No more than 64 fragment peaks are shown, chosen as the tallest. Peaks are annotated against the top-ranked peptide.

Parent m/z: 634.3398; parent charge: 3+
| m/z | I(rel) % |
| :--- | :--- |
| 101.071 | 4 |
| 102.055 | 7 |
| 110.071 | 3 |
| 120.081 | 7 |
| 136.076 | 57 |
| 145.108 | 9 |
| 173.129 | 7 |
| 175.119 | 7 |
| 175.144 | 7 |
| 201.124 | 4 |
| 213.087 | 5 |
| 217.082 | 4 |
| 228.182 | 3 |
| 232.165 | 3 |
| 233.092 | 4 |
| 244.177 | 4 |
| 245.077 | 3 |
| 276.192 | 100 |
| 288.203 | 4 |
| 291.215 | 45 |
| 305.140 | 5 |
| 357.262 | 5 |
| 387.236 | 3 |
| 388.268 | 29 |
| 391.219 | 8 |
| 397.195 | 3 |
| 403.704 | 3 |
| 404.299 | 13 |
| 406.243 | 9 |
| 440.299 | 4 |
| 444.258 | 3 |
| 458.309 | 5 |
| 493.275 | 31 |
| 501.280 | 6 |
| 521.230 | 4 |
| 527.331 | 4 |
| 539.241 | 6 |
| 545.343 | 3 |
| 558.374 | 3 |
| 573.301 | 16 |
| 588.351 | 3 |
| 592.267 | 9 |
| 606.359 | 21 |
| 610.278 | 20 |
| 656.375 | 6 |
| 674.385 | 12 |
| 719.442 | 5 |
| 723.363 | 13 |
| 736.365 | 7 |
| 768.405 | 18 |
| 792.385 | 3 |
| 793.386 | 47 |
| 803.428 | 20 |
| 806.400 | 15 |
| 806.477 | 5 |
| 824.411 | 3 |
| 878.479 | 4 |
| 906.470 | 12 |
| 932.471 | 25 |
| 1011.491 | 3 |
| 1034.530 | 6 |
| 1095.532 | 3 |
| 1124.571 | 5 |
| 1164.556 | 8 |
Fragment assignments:
291.22	y1 +K(+144.10)
406.24	y2 +D
493.28	y3 +S
606.36	y4 +L
719.44	y5 +L
806.48	y6 +S
244.18	b1 +(+144.10)-V
357.26	b2 +L
458.31	b3 +T
545.34	b4 +S
674.39	b5 +E
803.43	b6 +E
932.47	b7 +E
1095.53	b8 +Y
588.35	y4-H2O
440.30	b3-H2O
527.33	b4-H2O
656.38	b5-H2O
1164.56	b9-H2O
102.06	immonium E
136.08	immonium Y
145.11	tag ion
Leading candidate: (+144.10)-VLTSEEEYSLLSDK(+144.10)
Conf.: confident, 99%
Calculated monoisotopic mass: 1899.9921 Da
Error: +2.9 ppm
Intensity explained: 40%
Bonds covered: 13 of 13
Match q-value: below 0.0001
Taxon: Mus musculus
Observed mass: 1899.998 Da
Residues the ladder does not order: none

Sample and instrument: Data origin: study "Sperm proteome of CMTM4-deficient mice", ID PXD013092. The sample material stems from Mus musculus. Sample conditions: material: sperm; itraq mix: Cmtm4 knockout and wild type. The proteins underwent trypsin digestion. The spectra were recorded on Q Exactive.